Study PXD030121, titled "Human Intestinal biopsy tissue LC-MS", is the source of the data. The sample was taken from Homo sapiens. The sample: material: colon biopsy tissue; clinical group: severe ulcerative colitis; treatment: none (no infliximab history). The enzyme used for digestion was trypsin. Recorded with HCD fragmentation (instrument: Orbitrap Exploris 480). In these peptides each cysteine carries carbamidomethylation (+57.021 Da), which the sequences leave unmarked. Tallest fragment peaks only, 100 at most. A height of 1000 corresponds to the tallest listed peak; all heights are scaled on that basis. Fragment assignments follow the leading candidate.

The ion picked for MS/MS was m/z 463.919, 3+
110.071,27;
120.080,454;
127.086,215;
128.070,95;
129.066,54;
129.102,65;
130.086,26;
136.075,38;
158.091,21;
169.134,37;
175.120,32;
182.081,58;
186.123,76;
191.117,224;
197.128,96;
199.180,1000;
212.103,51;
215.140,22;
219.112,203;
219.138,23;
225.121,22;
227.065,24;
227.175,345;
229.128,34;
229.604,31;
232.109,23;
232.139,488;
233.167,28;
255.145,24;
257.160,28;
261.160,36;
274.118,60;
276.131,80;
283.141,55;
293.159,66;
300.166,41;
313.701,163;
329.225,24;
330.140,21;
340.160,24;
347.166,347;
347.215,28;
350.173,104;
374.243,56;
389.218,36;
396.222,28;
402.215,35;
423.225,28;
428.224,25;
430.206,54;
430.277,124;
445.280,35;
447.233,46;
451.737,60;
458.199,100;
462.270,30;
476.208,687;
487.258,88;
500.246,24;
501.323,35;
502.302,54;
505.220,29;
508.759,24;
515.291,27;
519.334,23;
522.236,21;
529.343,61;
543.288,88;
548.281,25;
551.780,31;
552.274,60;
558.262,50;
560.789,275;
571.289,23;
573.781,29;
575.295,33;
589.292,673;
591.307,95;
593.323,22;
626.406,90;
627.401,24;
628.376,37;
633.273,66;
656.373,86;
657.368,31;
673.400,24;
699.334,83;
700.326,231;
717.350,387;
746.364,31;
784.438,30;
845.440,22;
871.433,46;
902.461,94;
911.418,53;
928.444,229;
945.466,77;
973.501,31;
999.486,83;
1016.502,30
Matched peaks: y1 +R at 175.120, y2 +G at 232.139, y3 +D at 347.166, y4 +E at 476.208, y5 +L at 589.292, y6 +Q at 717.350, y8 +GK[Carbamyl] at 945.466, y9 +A at 1016.502, y9++ at 508.759, b2 +LI at 227.175, b3 +F at 374.243, b4 +A at 445.280, b5 +G at 502.302, b6 +K[Carbamyl] at 673.400, y1-NH3 at 158.091, y3-NH3 at 330.140, y4-H2O at 458.199, y4-H2O++ at 229.604, y6-H2O at 699.334, y6-NH3 at 700.326, y6-H2O++ at 350.173, y7-NH3 at 871.433, y8-NH3 at 928.444, y9-NH3 at 999.486, y9-NH3++ at 500.246, y10-NH3++ at 573.781, b6-NH3 at 656.373, b7-NH3 at 784.438, a2 at 199.180, internal AG at 129.066, internal FA-CO at 191.117, internal FA at 219.112, internal GK[Carbamyl] at 229.128, internal IF at 261.160, internal FAG at 276.131, internal K[Carbamyl]Q at 300.166, internal IFAG at 389.218, internal AGK[Carbamyl]Q at 428.224, internal FAGK[Carbamyl] at 447.233, immonium F at 120.080
Shortlist:
1) LIFAGK[Carbamyl]QLEDGR (prob. 90%)
Modified residues: carbamylation on K6
Chemical formula: C61H100N18O19
Monoisotopic mass: 1388.7412 Da
Backbone bonds with an ion: 10 of 11
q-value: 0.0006
Residues whose order the peaks leave open: none